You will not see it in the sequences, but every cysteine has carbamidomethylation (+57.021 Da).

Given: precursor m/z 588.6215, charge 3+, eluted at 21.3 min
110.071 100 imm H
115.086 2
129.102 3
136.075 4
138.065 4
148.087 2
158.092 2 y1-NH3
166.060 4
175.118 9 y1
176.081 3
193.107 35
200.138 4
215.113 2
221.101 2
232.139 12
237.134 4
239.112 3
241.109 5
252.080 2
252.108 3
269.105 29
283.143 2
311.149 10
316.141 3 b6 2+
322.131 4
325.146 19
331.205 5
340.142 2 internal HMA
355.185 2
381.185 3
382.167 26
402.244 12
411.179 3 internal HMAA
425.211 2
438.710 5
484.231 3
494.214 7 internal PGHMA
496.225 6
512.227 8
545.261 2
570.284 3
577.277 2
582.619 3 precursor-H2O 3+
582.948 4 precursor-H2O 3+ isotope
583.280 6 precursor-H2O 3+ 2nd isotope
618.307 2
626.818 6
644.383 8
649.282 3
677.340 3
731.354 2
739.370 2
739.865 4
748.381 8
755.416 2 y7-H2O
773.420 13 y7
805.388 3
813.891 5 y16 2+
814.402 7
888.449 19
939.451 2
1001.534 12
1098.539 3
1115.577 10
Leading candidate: HAPGHMAAMSAAQQSIR (0.25); something unlisted (0.75)
Precursor neutral mass: 1762.843 Da

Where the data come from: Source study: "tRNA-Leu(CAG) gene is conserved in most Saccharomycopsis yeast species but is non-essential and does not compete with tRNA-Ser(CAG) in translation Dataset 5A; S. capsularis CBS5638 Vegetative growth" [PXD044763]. This sample is of Saccharomycopsis capsularis origin. The sample: strain: CBS5638; material: cells; time: 3 days (vegetative growth); medium: YPD agar. The enzyme used for digestion was trypsin. MS/MS on Q Exactive, fragmentation by HCD.